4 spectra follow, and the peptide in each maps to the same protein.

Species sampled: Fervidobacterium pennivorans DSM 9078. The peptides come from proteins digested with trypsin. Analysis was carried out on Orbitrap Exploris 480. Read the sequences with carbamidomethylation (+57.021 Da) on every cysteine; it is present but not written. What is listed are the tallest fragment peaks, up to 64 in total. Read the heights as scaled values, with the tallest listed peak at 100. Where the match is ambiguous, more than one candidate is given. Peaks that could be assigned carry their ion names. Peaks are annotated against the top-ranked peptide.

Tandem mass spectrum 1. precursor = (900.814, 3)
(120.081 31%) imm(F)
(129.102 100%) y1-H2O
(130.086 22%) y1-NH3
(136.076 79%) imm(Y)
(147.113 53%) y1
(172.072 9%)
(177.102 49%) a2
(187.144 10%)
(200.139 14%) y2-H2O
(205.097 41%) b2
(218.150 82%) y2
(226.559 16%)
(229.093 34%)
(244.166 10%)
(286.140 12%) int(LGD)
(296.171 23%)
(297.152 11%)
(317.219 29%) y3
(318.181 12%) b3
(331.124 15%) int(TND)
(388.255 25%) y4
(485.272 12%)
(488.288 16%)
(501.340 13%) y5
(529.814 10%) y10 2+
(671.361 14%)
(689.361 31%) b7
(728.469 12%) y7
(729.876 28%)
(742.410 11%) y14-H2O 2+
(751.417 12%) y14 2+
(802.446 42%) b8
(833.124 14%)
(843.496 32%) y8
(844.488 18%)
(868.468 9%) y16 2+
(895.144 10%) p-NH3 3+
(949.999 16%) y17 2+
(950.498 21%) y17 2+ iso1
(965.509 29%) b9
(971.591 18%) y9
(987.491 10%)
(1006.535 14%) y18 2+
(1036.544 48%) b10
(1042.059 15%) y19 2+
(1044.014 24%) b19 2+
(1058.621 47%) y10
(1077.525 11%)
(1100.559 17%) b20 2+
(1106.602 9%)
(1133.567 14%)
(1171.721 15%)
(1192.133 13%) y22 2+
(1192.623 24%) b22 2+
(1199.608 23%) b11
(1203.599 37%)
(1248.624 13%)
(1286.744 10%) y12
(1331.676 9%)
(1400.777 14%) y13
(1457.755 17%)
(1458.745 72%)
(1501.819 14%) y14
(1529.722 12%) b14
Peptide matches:
1. GFLGDKAIYAYTNDLSKDNILAVAK (0.99)

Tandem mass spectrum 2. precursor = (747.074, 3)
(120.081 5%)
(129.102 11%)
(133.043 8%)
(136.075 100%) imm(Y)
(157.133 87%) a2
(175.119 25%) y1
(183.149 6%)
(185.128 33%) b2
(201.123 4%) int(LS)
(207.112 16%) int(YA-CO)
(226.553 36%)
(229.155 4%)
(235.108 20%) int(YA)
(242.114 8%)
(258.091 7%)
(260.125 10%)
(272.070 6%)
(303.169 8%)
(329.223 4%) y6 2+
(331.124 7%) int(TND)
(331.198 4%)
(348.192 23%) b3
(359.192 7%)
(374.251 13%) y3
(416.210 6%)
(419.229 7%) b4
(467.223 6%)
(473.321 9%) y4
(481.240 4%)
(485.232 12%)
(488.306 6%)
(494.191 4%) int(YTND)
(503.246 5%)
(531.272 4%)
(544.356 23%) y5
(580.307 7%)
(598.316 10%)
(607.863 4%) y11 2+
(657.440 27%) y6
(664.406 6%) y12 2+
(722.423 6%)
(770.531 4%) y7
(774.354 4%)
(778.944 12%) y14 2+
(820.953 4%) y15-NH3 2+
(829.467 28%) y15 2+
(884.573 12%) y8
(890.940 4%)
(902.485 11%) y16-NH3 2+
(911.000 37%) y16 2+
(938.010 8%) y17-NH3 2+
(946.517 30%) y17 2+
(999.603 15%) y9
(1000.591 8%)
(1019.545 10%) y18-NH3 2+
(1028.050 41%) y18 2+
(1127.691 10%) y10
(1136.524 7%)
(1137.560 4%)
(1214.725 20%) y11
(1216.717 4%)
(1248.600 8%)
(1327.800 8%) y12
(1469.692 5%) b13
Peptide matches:
1. AIYAYTNDLSKDNILAVAKR (0.99)

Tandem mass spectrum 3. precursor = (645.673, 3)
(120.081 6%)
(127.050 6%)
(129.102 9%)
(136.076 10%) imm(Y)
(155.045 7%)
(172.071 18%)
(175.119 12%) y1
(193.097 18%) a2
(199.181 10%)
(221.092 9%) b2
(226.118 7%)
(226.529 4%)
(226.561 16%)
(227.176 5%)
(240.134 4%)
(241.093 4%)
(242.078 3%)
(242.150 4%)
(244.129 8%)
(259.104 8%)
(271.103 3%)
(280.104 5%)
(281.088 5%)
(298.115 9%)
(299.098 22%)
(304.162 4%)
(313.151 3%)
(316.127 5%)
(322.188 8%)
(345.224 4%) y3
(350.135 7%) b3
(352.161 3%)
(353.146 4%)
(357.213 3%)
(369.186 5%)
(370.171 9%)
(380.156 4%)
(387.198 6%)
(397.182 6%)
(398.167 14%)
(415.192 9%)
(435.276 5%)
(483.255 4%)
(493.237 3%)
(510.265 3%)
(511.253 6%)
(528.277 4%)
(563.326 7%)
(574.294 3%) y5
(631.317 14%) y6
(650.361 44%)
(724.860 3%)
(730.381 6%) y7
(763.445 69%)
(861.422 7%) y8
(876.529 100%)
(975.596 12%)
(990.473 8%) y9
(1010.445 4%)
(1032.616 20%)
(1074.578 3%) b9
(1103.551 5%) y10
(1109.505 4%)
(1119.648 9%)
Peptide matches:
1. GYEIIQKIEMVGNDVAR (0.99)
Probable second peptide in the scan: GNSGVILSQIFR/2 at m/z 645.86, with 172.071 b2, 259.104 b3, 316.127 b4, 322.188 y2, 415.192 b5, 528.277 b6, 563.326 y4, 650.361 y5, 763.445 y6, 876.529 y7, 975.596 y8, 1032.616 y9, 1119.648 y10

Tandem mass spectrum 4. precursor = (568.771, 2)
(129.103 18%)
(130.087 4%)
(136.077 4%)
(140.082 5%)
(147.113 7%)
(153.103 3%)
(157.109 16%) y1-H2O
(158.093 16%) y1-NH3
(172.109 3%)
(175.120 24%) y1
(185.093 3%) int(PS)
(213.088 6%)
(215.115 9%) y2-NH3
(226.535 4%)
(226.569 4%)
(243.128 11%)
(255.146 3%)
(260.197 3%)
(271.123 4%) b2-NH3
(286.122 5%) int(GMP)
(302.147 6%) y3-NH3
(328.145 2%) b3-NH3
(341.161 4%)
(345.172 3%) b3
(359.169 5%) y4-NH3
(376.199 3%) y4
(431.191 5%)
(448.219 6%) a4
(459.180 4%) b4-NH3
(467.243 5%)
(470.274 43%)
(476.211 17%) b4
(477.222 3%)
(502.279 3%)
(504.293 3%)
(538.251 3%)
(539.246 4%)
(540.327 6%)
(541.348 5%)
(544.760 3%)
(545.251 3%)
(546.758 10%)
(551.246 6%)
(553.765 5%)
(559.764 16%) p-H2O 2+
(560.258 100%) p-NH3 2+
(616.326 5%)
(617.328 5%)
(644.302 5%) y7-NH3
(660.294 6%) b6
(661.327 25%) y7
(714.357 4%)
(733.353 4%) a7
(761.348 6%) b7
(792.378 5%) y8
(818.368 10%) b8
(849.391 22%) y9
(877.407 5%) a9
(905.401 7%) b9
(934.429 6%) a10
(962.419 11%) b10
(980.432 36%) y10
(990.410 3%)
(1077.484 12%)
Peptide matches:
1. RMGMPSTGSGR (0.99)

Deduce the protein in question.
Zn-dependent protease-like protein (Ferpe_1909, H9UEL5).

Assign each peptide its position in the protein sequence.
GFLGDKAIYAYTNDLSKDNILAVAK (59-83), AIYAYTNDLSKDNILAVAKR (65-84), RMGMPSTGSGR (326-336), GYEIIQKIEMVGNDVAR (416-432).

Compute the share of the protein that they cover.
54/465 residues (12%).